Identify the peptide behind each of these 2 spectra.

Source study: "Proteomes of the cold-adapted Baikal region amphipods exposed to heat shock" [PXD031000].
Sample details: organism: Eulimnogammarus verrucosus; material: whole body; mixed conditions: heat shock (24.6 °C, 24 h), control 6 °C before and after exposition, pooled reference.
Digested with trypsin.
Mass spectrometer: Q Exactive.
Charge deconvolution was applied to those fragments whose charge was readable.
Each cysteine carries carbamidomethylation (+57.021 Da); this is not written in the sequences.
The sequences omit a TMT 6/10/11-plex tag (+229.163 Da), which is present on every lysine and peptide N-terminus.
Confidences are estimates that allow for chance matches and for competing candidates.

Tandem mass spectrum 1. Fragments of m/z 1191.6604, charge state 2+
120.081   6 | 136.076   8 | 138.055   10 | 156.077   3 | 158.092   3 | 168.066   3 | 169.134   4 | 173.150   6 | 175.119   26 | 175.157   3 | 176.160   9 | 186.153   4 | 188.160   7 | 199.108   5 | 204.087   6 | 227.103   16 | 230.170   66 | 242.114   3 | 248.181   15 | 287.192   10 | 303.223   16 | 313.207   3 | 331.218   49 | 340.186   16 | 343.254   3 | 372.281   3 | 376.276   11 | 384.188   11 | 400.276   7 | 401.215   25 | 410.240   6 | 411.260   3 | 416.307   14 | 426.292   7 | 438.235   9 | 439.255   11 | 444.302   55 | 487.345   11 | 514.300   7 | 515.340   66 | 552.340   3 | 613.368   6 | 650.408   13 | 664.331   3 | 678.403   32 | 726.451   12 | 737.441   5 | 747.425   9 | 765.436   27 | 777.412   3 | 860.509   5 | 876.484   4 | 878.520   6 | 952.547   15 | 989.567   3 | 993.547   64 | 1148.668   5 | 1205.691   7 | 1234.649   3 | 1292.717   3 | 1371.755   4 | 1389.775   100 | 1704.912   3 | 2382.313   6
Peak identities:
175.12	y1 +R
401.22	y3 +PE
514.30	y4 +I
613.37	y5 +V
726.45	y6 +I
952.55	y8 +PE
1148.67	y10 +PV
1205.69	y11 +G
1234.65	b10
158.09	y1-NH3
384.19	y3-NH3
2382.31	p
136.08	Imm-Y
230.17	whole tag
Rank 1: SLAYSLDPTGPVPEIVIPER
Assignment confidence: 85%
Could also be: nothing close

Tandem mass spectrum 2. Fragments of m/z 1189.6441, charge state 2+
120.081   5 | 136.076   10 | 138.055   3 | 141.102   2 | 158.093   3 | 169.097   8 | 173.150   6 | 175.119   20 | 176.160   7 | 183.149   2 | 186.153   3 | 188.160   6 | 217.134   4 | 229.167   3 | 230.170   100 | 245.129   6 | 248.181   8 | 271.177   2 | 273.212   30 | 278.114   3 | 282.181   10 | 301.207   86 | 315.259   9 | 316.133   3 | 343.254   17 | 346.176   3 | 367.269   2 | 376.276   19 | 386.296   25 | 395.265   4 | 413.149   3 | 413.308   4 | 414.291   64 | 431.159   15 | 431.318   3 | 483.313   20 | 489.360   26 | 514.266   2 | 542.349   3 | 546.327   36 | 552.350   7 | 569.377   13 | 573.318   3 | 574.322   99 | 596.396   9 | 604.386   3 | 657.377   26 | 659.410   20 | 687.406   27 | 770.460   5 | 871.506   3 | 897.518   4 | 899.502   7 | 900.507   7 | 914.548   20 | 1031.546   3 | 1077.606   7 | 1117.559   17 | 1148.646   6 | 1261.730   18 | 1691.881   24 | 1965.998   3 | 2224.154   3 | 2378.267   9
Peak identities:
376.28	y1 +K
489.36	y2 +I
604.39	y3 +D
343.25	b1 +L
414.29	b2 +A
542.35	b3 +Q
657.38	b4 +D
770.46	b5 +L
899.50	b6 +E
315.26	a1
386.30	a2
871.51	a6
120.08	Imm-F
136.08	Imm-Y
230.17	whole tag
900.51	b6 M+1
Rank 1: LAQDLEMYGVNYFDIK via the M+1 peak
Assignment confidence: 90%
Could also be: nothing close